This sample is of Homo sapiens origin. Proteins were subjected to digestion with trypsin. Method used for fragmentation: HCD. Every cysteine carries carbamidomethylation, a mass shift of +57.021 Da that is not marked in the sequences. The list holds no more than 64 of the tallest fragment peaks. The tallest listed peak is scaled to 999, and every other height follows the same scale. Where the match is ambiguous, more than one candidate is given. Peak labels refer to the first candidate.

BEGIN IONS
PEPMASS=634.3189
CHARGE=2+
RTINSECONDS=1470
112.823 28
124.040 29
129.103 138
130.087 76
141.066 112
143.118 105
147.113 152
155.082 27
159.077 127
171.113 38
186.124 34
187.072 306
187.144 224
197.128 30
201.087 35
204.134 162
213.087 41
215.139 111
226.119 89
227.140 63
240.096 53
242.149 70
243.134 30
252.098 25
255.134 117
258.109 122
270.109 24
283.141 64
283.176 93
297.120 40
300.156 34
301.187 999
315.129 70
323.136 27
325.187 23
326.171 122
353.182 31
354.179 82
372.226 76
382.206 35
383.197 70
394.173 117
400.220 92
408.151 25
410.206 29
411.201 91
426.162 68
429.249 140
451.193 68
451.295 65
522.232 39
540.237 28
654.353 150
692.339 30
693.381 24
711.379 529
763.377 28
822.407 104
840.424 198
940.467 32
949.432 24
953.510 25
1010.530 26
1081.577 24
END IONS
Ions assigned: 147.113 is y1 +K | 204.134 is y2 +G | 301.187 is y3 +P | 372.226 is y4 +A | 429.249 is y5 +G | 654.353 is y7 +PQ | 711.379 is y8 +G | 840.424 is y9 +Q[+0.9840] | 953.510 is y10 +L | 1010.530 is y11 +G | 1081.577 is y12 +A | 187.072 is b2 +GE | 258.109 is b3 +A | 315.129 is b4 +G | 129.103 is y1-H2O | 130.087 is y1-NH3 | 186.124 is y2-H2O | 283.176 is y3-H2O | 240.096 is b3-H2O | 297.120 is b4-H2O | 410.206 is b5-H2O | 540.237 is b6-NH3 | 949.432 is b11-H2O | 159.077 is a2 | 143.118 is internal GL-CO | 155.082 is internal GP | 171.113 is internal GL | 201.087 is internal EA | 215.139 is internal LQ[+0.9840]-CO | 226.119 is internal PQ | 242.149 is internal AGL | 243.134 is internal LQ[+0.9840] | 283.141 is internal GPQ | 300.156 is internal GLQ[+0.9840] | 354.179 is internal PQGA
Best hit: GEAGLQ[+0.9840]GPQGAPGK - confident
Mods: deamidation on Q6
Chemical formula: C53H86N16O20
Calculated monoisotopic mass: 1266.6204 Da
Matched intensity: 71%
Backbone bonds with an ion: 11 of 13
Organism: Homo sapiens
Neutral mass: 1266.623 Da
Stretches of unproven order: G1-E2, P8-Q9